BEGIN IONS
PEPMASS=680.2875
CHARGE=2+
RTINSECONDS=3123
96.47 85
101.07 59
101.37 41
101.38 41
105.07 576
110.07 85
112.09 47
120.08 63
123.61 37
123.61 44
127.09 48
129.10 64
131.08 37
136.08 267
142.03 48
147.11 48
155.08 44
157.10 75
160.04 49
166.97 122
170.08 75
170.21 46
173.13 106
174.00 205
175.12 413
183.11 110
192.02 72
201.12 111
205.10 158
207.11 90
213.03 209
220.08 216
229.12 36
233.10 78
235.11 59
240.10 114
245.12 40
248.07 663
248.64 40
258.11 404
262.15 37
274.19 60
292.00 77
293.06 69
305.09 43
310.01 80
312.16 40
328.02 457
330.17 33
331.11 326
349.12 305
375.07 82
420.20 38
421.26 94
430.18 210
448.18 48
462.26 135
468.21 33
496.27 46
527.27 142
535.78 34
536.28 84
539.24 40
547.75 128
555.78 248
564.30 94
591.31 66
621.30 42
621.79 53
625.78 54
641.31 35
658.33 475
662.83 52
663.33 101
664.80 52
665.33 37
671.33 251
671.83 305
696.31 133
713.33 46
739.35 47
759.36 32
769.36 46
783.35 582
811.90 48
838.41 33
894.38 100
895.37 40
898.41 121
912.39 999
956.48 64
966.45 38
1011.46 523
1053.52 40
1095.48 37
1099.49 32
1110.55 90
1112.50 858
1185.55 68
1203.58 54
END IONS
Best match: SC(+57.02)TVESC(+57.02)DFVR - secure, 99%
Elemental formula: C54H86N16O21S2; Monoisotopic mass: 1358.5595 Da; Error: +0.7 ppm; Explained intensity: 47%; Cleavages seen: 9 of 10; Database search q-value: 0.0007; Protein's organism: Pristionchus pacificus; Measured neutral mass: 1358.560 Da; Order not fixed by the main ion series: S1-C2
Peak assignments: y_1 175.12 | y_2 274.19 | y_3 421.26 | y_4 536.28 | y_5 696.31 | y_6 783.35 | y_7 912.39 | y_8 1011.46 | y_9 1112.50 | b_2 248.07 | b_3 349.12 | b_4 448.18 | y_7-18 894.38 | y_7-17 895.37 | y_9-17 1095.48 | y_9-18^2 547.75 | b_3-18 331.11 | b_4-18 430.18 | a_2 220.08 | int(TV-28) 173.13 | int(TV-18) 183.11 | int(TV) 201.12 | int(VE) 229.12 | int(TVE-18) 312.16 | int(TVE) 330.17 | immonium R-17 112.09 | immonium F 120.08

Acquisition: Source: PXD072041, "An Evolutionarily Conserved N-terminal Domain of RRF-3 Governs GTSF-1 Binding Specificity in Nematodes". Species in the dataset: Caenorhabditis briggsae and Pristionchus pacificus. Experimental condition: material: whole animals (gravid adults); genotype: wild type; treatment: IgG control (rabbit IgG); time: adult; extract: immunoprecipitation. Digestion protease: trypsin. Instrument = Q Exactive Plus; fragmentation = HCD.